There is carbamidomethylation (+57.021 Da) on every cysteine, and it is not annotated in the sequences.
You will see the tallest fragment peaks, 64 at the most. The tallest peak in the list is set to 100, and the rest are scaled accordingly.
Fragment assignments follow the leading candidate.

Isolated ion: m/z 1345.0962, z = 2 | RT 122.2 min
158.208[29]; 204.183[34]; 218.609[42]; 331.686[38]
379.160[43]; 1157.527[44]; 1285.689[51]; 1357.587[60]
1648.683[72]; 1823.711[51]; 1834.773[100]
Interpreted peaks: b3 (379.160) | y12 (1357.587) | y15 (1648.683) | y17 (1834.773)
Peptide matches:
* YTNLSYIGEGAYGMVCSAYDNVNK: 0.60
Measured neutral mass: 2688.178 Da

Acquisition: organism=Homo sapiens. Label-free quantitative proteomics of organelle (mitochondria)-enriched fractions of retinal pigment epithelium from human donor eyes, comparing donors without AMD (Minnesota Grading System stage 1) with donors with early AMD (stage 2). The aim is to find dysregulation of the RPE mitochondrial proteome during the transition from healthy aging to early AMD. Conditions of this sample: material: retinal pigment epithelium, organelle-enriched fraction; clinical group: early AMD (Minnesota Grading System stage 2). The digest was prepared with trypsin. Data were collected on Orbitrap Fusion Lumos.